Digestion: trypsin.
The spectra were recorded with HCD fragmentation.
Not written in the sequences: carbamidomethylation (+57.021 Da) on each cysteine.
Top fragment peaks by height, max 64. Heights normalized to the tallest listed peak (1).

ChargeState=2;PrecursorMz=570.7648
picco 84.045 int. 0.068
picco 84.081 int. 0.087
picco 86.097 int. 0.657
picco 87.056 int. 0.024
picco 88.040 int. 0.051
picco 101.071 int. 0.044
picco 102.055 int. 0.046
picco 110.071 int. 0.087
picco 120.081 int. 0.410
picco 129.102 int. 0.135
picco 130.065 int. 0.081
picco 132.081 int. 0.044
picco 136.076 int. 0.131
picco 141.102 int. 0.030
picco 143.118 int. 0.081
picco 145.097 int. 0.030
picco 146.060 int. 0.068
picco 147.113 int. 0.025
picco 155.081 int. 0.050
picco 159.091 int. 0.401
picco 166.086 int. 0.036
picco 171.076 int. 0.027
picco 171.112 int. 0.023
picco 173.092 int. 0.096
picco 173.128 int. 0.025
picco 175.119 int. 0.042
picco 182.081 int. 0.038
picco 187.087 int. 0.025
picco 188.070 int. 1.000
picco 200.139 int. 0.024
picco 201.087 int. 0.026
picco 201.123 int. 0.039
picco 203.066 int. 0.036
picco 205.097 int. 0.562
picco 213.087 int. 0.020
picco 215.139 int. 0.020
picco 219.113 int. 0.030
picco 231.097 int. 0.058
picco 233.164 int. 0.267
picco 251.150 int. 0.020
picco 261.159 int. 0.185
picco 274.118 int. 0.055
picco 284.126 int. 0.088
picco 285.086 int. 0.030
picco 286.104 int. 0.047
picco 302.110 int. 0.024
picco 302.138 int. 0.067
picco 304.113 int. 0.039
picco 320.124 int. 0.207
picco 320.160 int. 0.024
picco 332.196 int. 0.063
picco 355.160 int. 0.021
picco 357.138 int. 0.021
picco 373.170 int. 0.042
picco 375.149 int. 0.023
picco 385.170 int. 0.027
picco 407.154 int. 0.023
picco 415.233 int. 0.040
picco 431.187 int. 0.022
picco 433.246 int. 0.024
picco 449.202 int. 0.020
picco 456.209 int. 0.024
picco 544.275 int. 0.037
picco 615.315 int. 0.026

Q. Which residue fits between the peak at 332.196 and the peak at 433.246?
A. Between the peaks lies a gap of 101.050, matching threonine (T), for which the residue mass is 101.048.

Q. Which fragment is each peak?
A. 205.097 y1; 320.124 y2; 407.154 y3; 261.159 b2; 332.196 b3; 433.246 b4; 187.087 y1-H2O; 302.110 y2-H2O; 415.233 b4-H2O; 544.275 b5-H2O; 615.315 b6-H2O; 233.164 a2; 145.097 int. AT-CO; 155.081 int. AT-H2O; 173.092 int. AT; 201.087 int. EA; 203.066 int. SD; 213.087 int. TE-H2O; 219.113 int. FA; 231.097 int. TE; 286.104 int. TSD-H2O; 304.113 int. TSD; 320.160 int. FAT; 373.170 int. ATEA; 375.149 int. ATSD; 449.202 int. FATE; 84.045 Imm-E-H2O; 86.097 Imm-L/I; 88.040 Imm-D; 102.055 Imm-E; 120.081 Imm-F; 159.091 Imm-W

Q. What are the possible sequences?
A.
* LFATEATSDW (high, 99%)

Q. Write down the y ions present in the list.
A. y1, y2 and y3.